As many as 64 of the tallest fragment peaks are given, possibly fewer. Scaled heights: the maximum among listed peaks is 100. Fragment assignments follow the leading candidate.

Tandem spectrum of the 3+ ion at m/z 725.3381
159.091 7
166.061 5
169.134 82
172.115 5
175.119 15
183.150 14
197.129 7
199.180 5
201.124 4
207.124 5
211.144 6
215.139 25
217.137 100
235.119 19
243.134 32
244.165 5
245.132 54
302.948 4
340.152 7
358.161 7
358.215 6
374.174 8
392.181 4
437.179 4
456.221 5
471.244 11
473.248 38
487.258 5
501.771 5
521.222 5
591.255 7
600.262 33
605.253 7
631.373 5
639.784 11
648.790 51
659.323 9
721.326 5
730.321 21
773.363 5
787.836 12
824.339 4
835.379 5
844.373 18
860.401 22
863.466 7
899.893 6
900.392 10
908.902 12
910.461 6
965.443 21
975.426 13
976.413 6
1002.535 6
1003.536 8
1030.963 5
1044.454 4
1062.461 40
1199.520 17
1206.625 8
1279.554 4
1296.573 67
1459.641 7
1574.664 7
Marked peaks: 175.119 [y(1)] | 473.248 [y(4)] | 659.323 [y(5)] | 773.363 [y(6)] | 860.401 [y(7)] | 975.426 [y(8)] | 1062.461 [y(9)] | 1199.520 [y(10)] | 600.262 [y(10)^2] | 1296.573 [y(11)] | 648.790 [y(11)^2] | 1459.641 [y(12)] | 730.321 [y(12)^2] | 1574.664 [y(13)] | 787.836 [y(13)^2] | 844.373 [y(14)^2] | 908.902 [y(15)^2] | 965.443 [y(16)^2] | 1030.963 [y(17)^2] | 245.132 [b(2)] | 358.215 [b(3)] | 487.258 [b(4)] | 456.221 [y(4)-NH3] | 1044.454 [y(9)-H2O] | 591.255 [y(10)-H2O^2] | 1279.554 [y(11)-NH3] | 639.784 [y(11)-H2O^2] | 835.379 [y(14)-H2O^2] | 900.392 [y(15)-NH3^2] | 217.137 [a(2)] | 207.124 [internal PH-CO] | 215.139 [internal LE-CO] | 235.119 [internal PH] | 243.134 [internal LE] | 340.152 [internal EID-H2O] | 358.161 [internal EID] | 374.174 [internal MLE] | 392.181 [internal IDY] | 437.179 [internal PHSD] | 471.244 [internal LEID] | 521.222 [internal EIDY] | 159.091 [immonium W]
Possible peptides:
- IMLEIDYPHSDSNWPNSR, probability 99%
Mods: none
Elemental formula: C95H140N26O31S
Calculated mass: 2172.9899 Da
Cleavages seen: 15 of 17

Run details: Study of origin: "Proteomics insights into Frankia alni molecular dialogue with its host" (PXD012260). The sample is from Frankia alni ACN14a. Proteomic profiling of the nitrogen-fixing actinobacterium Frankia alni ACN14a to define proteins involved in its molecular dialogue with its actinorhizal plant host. Conditions of this sample: strain: ACN14a. Proteins were subjected to digestion with trypsin. Data acquired on Q Exactive.